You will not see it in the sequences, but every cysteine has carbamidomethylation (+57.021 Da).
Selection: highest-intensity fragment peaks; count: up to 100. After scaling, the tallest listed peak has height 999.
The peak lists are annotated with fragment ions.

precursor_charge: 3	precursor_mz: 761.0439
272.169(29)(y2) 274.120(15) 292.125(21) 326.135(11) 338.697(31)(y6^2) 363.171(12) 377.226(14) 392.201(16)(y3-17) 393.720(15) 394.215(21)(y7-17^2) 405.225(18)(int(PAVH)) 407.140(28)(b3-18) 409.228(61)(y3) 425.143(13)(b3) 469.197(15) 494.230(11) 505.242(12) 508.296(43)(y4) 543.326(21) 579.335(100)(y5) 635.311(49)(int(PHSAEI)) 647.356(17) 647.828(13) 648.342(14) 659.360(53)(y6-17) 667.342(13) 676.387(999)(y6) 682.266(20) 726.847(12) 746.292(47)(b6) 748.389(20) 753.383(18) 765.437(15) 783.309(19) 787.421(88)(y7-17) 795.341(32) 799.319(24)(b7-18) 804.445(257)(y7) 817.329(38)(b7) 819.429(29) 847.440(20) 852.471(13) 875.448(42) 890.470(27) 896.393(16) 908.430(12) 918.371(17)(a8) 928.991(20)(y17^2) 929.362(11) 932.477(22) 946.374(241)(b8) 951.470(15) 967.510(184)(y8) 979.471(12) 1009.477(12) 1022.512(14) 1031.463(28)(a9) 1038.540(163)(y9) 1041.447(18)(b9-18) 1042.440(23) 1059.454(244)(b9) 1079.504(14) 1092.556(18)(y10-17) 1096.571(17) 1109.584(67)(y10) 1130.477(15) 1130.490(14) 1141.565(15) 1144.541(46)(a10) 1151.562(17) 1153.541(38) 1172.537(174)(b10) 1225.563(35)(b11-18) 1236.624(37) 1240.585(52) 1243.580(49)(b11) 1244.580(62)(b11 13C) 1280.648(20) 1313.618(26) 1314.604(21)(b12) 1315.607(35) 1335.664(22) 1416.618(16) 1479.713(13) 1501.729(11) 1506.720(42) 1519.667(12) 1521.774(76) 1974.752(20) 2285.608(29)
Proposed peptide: YTCPHSAEILAAYQPAVHPR
Estimated confidence: 99%
Mods: only the fixed ones
Chemical formula: C102H153N29O29S
Calculated monoisotopic mass: 2280.1110 Da
Bonds covered: 14 of 19
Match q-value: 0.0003
Taxon: Mus musculus
Neutral mass: 2280.110 Da
Order not fixed by the main ion series: Y1-C3, P4-S6, P19-R20

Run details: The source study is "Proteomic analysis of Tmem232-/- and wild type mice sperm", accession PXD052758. Material from Mus musculus was analysed. Experimental condition: material: sperm from caudal epididymis; time: 8 weeks old; multiplexed genotypes: Tmem232 knockout and wild type. The peptides result from digestion with trypsin. Acquired on timsTOF Pro. The peak lists were processed by MaxQuant, which moves fragments of known charge to their 1+ m/z.